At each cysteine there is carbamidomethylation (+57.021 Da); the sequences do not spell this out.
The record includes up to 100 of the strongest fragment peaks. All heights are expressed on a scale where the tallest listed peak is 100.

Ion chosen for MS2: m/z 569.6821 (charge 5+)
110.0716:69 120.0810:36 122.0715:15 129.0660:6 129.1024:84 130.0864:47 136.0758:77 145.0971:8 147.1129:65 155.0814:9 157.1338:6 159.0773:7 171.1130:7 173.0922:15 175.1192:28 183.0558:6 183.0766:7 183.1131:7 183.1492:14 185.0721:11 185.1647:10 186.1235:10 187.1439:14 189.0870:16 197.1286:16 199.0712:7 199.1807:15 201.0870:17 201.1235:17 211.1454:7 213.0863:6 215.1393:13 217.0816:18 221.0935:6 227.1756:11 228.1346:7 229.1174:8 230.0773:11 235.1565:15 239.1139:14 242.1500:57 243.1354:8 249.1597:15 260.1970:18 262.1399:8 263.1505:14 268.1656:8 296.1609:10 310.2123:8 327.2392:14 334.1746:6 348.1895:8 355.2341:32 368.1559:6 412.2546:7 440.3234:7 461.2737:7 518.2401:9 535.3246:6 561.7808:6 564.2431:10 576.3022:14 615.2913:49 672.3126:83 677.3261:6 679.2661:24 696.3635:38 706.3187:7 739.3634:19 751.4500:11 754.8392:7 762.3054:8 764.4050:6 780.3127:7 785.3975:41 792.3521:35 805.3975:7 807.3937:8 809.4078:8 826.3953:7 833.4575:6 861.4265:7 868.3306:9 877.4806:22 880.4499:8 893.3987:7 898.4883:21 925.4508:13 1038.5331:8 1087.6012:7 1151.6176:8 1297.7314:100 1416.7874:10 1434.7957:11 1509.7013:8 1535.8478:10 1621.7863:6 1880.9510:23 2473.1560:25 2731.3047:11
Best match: IYREDDTASEETHPINW[+31.9898]RPEILK
Chance of being right: 0.80
Peak annotations: y1 at 147.1129, y2 at 260.1970, y3++ at 187.1439, y8 at 1087.6012, y10 at 1297.7314, y11 at 1434.7957, y12 at 1535.8478, y15 at 1880.9510, y22 at 2731.3047, b5 at 677.3261, b6 at 792.3521, b7 at 893.3987, y1-H2O at 129.1024, y1-NH3 at 130.0864, y11-H2O at 1416.7874, a2 at 249.1597, ETH internal at 368.1559, YRED internal at 564.2431, imm(H) at 110.0716, imm(Y) at 136.0758

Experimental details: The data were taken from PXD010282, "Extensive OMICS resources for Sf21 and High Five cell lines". Species in the dataset: Spodoptera frugiperda and Trichoplusia ni. Digestion enzyme: trypsin. Fragment peaks have been charge-reduced to 1+ wherever their charge could be determined.